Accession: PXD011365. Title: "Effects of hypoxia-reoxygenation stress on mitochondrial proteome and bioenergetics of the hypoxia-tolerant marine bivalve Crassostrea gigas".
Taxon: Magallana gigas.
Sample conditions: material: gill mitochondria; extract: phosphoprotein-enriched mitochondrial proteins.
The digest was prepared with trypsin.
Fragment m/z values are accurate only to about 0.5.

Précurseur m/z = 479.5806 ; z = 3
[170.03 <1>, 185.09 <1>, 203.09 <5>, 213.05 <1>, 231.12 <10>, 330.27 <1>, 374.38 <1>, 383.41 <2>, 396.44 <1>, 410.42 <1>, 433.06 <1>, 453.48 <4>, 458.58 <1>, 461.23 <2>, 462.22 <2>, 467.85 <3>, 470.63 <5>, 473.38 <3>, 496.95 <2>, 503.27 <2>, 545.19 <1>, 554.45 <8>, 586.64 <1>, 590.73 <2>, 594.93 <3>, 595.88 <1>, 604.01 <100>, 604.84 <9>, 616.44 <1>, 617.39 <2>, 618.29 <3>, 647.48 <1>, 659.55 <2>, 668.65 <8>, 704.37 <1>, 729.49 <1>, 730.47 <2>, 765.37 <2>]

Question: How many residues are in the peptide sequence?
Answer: A total of 13 residues.

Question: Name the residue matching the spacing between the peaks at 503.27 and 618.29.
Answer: Observed 115.02, residue mass 115.03, matched to aspartate (D).

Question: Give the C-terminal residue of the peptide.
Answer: Lysine, K.

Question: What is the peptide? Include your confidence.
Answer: TEVDKVFDEVGAK
Assignment confidence: 99%
Next best: none

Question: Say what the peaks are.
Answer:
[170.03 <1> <?>, 185.09 <1> <?>, 203.09 <5> <a2>, 213.05 <1> <?>, 231.12 <10> <b2>, 330.27 <1> <?>, 374.38 <1> <?>, 383.41 <2> <?>, 396.44 <1> <?>, 410.42 <1> <?>, 433.06 <1> <?>, 453.48 <4> <?>, 458.58 <1> <?>, 461.23 <2> <?>, 462.22 <2> <?>, 467.85 <3> <b8^2>, 470.63 <5> <?>, 473.38 <3> <?>, 496.95 <2> <y9^2>, 503.27 <2> <y5>, 545.19 <1> <?>, 554.45 <8> <y10^2>, 586.64 <1> <?>, 590.73 <2> <?>, 594.93 <3> <y11-H2O^2>, 595.88 <1> <?>, 604.01 <100> <y11^2>, 604.84 <9> <?>, 616.44 <1> <?>, 617.39 <2> <?>, 618.29 <3> <y6>, 647.48 <1> <?>, 659.55 <2> <y12-H2O^2>, 668.65 <8> <y12^2>, 704.37 <1> <?>, 729.49 <1> <?>, 730.47 <2> <?>, 765.37 <2> <?>]

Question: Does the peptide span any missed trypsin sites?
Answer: Missed cleavages: 1; C-terminal to K5.

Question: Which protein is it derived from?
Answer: Phosphoinositide phospholipase C (CGI_10010711, K1PR23), residues 167 to 179.

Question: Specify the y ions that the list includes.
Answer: y5, y6, y9, y10, y11 and y12.

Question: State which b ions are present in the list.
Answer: b2 and b8.